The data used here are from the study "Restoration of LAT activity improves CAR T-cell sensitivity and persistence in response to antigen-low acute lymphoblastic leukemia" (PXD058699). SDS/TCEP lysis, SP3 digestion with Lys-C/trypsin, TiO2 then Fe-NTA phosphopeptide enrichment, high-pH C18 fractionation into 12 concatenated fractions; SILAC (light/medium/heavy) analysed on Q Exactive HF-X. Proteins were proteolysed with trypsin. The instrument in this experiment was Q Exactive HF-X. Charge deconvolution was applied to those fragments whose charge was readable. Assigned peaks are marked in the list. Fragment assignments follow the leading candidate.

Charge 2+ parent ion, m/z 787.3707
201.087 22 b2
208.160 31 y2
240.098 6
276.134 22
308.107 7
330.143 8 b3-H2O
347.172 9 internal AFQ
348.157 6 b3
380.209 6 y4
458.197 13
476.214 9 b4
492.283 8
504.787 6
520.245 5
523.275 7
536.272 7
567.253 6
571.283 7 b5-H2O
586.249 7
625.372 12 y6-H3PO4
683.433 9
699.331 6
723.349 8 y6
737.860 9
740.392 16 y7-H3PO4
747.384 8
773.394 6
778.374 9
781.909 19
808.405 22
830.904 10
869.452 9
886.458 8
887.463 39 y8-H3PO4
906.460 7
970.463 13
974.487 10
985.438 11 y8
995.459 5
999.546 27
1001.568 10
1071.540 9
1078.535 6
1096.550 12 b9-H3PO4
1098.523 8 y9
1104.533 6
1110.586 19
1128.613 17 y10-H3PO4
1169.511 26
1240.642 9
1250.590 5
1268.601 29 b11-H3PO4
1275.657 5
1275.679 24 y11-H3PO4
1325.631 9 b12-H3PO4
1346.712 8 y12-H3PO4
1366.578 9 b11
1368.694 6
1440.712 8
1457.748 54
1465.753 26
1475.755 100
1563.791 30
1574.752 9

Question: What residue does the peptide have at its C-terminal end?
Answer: The residue is lysine (K).

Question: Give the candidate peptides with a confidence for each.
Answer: EAFQLFDR[+6.0201]T[+79.9663]GDGK[+4.0251] [confident, 99%]

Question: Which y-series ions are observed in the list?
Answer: y2, y4, y6, y8 and y9.

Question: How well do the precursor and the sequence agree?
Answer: Error +3.2 ppm vs. calculated m/z 787.3682.

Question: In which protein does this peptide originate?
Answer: Myosin light polypeptide 6 (MYL6, P60660), residues 14 to 26.

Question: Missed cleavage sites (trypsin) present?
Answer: No site was missed.